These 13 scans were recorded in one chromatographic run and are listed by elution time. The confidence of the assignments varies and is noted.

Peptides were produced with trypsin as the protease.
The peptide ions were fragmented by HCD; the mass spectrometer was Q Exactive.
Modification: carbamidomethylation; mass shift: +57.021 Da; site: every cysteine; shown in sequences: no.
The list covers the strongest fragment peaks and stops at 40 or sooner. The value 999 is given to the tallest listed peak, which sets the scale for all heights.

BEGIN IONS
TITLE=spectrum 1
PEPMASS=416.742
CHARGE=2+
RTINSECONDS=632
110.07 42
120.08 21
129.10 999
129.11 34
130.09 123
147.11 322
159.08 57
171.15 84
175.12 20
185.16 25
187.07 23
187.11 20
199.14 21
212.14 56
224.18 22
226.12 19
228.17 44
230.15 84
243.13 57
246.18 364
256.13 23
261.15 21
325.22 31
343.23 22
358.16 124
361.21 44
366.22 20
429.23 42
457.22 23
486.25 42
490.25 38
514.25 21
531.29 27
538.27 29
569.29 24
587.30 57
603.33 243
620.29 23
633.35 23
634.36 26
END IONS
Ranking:
* TKLEDVK	firm, 98%
Fragment annotation: 129.10 y1-H2O; 246.18 y2; 147.11 y1; 603.33 y5; 358.16 internal LED; 130.09 y1-NH3; 230.15 b2; 243.13 internal LE; 587.30 b5; 212.14 b2-H2O; 228.17 y2-H2O; 361.21 y3; 486.25 internal KLED; 490.25 y4; 325.22 b3-H2O; 569.29 b5-H2O; 457.22 internal LEDV; 343.23 b3; 366.22 y6++

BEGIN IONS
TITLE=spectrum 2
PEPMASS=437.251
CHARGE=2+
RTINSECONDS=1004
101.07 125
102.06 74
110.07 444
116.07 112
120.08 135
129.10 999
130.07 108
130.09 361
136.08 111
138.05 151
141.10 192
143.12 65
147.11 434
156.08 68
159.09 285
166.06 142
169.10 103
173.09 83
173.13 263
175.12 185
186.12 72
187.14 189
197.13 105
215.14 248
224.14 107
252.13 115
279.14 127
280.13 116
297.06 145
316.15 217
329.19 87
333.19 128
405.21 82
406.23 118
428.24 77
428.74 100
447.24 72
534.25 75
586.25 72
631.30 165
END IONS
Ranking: unassigned

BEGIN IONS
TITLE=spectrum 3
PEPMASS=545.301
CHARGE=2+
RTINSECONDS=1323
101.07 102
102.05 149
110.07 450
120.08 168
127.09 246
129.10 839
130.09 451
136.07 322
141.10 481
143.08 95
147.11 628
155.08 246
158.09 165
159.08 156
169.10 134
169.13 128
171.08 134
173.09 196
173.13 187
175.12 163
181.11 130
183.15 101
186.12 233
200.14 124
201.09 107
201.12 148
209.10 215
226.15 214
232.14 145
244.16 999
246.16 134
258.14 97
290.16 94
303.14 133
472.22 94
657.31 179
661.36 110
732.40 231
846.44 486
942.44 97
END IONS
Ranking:
* YREVIANPK	fair, 75%
Fragment annotation: 244.16 y2; 129.10 y1-H2O; 147.11 y1; 846.44 b7; 130.09 y1-NH3; 136.07 immonium Y; 732.40 b6; 226.15 y2-H2O; 102.05 immonium E; 303.14 b2-NH3; 661.36 b5

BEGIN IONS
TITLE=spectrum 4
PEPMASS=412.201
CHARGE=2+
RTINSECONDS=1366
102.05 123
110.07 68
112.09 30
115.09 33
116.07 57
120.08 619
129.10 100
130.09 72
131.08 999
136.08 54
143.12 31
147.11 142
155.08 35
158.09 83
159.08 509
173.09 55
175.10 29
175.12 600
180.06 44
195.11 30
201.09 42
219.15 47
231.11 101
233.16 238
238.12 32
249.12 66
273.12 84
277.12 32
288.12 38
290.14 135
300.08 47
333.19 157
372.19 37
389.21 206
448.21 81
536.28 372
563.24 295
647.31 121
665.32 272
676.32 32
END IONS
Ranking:
* SAEFVDR	good, 90%
Fragment annotation: 131.08 a2; 120.08 immonium F; 175.12 y1; 159.08 b2; 536.28 y4; 665.32 y5; 389.21 y3; 290.14 y2; 102.05 immonium E; 647.31 y5-H2O; 273.12 y2-NH3; 158.09 y1-NH3; 249.12 internal EF-CO; 173.09 internal AE-CO; 201.09 internal AE; 288.12 b3; 372.19 y3-NH3; 277.12 internal EF; 112.09 immonium R-NH3

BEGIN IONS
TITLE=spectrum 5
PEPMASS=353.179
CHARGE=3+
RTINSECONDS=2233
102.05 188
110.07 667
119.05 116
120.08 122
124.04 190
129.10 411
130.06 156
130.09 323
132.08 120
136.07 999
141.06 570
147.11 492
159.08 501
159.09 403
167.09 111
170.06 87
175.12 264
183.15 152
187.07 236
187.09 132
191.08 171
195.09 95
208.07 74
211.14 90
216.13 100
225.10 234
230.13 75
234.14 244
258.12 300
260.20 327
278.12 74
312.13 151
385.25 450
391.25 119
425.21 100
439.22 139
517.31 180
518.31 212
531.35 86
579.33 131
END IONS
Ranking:
* YWEGHPLR	speculative, 25%
Fragment annotation: 136.07 immonium Y; 110.07 immonium H; 385.25 y3; 159.09 immonium W; 175.12 y1; 102.05 immonium E; 439.22 y7-NH3++; 579.33 y5

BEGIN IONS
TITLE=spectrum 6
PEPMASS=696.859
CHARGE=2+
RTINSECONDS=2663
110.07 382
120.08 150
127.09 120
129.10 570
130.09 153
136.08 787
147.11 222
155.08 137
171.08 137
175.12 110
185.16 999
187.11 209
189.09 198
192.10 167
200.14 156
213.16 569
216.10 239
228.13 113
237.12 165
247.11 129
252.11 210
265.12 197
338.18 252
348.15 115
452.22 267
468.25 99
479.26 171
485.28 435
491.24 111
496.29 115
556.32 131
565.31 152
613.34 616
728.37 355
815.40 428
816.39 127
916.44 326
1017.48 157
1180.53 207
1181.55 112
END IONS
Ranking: unassigned

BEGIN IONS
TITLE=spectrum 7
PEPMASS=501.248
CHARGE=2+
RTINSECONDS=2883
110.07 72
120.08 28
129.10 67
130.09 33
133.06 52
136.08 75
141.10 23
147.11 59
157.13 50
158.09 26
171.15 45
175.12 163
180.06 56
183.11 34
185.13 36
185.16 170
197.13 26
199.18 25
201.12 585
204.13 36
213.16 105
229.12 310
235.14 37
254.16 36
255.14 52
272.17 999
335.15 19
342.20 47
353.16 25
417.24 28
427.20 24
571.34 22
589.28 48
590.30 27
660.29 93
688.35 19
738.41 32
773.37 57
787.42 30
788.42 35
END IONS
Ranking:
* DLLASDDPR	tentative, 50%
Fragment annotation: 272.17 y2; 201.12 a2; 229.12 b2; 175.12 y1; 660.29 y6; 773.37 y7; 255.14 y2-NH3; 157.13 internal LA-CO; 342.20 b3; 185.13 internal LA; 254.16 y2-H2O; 158.09 y1-NH3

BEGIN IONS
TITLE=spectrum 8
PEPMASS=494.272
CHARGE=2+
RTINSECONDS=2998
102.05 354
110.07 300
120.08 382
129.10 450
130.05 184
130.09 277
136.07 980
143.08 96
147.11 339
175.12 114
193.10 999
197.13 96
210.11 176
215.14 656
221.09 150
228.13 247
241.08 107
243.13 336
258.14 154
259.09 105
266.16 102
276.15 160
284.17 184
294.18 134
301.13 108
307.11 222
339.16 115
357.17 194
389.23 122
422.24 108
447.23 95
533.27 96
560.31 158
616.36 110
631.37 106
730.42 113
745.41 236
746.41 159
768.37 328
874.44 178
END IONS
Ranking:
* IEELNLEK	good, 90%
Fragment annotation: 215.14 a2; 129.10 y1-H2O; 102.05 immonium E; 147.11 y1; 243.13 b2; 130.09 y1-NH3; 745.41 y6; 357.17 internal ELN; 874.44 y7; 276.15 y2; 258.14 y2-H2O; 389.23 y3; 339.16 internal ELN-H2O; 616.36 y5

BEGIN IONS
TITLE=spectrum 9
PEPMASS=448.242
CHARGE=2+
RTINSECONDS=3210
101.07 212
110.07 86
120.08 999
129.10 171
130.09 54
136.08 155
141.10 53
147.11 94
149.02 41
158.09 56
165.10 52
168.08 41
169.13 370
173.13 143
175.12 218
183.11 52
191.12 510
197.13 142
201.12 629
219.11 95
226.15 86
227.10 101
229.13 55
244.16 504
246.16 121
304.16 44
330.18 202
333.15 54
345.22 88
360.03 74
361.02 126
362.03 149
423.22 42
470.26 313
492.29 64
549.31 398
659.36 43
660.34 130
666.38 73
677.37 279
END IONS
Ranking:
* AFQGFVAR	firm, 98%
Fragment annotation: 120.08 immonium F; 191.12 a2; 549.31 y5; 677.37 y6; 175.12 y1; 101.07 immonium Q; 660.34 y6-NH3; 246.16 y2; 219.11 b2; 345.22 y3; 492.29 y4; 158.09 y1-NH3; 229.13 y2-NH3; 333.15 internal FQG; 304.16 internal GFV

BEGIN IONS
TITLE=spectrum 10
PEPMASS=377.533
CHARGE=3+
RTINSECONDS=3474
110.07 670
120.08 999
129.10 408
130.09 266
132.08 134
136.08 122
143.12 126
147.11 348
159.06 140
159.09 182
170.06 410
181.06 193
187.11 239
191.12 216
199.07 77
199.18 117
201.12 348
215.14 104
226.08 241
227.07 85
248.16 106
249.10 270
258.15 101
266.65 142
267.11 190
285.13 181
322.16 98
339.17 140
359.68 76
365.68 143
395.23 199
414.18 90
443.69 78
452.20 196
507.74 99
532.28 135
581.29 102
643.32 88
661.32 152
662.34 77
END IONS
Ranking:
* QDIIEHFTK	good, 95%
Fragment annotation: 120.08 immonium F; 110.07 immonium H; 129.10 y1-H2O; 147.11 y1; 249.10 internal EH-H2O; 130.09 y1-NH3; 226.08 b2-H2O; 395.23 y3; 267.11 internal EH; 285.13 internal HF; 661.32 y5; 266.65 y4++; 339.17 b3-H2O; 532.28 y4; 248.16 y2; 581.29 b5-H2O; 322.16 y5-H2O++; 414.18 internal EHF; 643.32 y5-H2O; 227.07 b2-NH3; 359.68 b6-H2O++

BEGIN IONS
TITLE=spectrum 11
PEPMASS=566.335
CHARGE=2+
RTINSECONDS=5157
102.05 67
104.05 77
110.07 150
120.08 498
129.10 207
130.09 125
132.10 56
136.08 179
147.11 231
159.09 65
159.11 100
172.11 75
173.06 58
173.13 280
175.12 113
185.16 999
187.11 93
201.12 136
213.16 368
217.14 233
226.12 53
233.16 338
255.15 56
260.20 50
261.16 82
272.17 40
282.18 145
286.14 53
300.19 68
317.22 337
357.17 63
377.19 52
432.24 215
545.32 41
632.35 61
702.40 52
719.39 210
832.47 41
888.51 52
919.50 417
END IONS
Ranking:
* IVSLKEDSLK	good, 85%
Fragment annotation: 185.16 a2; 919.50 y8; 213.16 b2; 173.13 internal SL-CO; 147.11 y1; 719.39 y6; 129.10 y1-H2O; 282.18 b3-H2O; 201.12 internal SL; 130.09 y1-NH3; 159.11 internal VS-CO; 187.11 internal VS; 300.19 b3; 102.05 immonium E; 260.20 y2; 832.47 y7

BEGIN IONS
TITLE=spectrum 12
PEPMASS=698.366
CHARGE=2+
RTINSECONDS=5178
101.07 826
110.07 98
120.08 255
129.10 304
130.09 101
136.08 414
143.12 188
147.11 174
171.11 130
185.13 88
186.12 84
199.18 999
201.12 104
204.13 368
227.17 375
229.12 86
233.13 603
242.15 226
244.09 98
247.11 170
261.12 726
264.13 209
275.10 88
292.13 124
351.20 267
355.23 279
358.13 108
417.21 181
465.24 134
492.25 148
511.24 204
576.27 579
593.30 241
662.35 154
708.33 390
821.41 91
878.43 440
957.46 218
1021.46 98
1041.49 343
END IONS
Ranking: none found

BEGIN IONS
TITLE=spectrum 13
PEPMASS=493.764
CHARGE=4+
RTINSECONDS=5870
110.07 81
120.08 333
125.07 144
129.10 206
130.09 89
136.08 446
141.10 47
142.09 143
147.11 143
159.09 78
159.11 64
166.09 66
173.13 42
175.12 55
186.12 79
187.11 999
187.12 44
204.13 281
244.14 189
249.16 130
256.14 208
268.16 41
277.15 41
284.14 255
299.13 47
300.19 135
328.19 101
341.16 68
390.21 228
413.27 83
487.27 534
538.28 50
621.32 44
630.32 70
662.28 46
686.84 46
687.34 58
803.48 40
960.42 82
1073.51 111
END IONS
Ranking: no peptide assigned